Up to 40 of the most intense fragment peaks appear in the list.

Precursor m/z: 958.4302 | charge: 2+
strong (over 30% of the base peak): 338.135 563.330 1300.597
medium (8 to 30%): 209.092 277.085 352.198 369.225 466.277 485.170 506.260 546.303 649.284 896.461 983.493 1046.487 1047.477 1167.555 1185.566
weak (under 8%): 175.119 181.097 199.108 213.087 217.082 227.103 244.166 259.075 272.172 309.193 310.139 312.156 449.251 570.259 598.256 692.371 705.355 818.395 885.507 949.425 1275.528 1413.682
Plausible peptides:
1) EPEM[+15.9949]IDW[+15.9949]SGFEPPPPR (prob. 0.90)
Calculated monoisotopic mass: 1914.8458 Da | Bonds covered: 12 of 15 | Residues the ladder does not order: E1-P2, E3-M4, G9-F10
Marked peaks:
y1 175.119
a2 199.108
b2-H2O 209.092
b2 227.103
EM[+15.9949]-H2O internal 259.075
y2 272.172
EM[+15.9949] internal 277.085
b3-H2O 338.135
y3-NH3 352.198
y3 369.225
y4-NH3 449.251
y4 466.277
b4-H2O 485.170
y5-NH3 546.303
y5 563.330
b5-H2O 598.256
y6 692.371
y8 896.461
precursor-H2O^2+ 949.425
y9 983.493
y10-H2O 1167.555
y10 1185.566
y11 1300.597
y12 1413.682

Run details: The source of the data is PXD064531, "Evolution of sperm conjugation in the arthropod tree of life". Recorded for this sample: organism: Cuerna striata; material: spermatostyles (pooled from several males); extract: SDS-PAGE gel slice, in-gel tryptic digest; fraction: gel slice 2. Protease used: trypsin. The measurements were made on Orbitrap Fusion Lumos.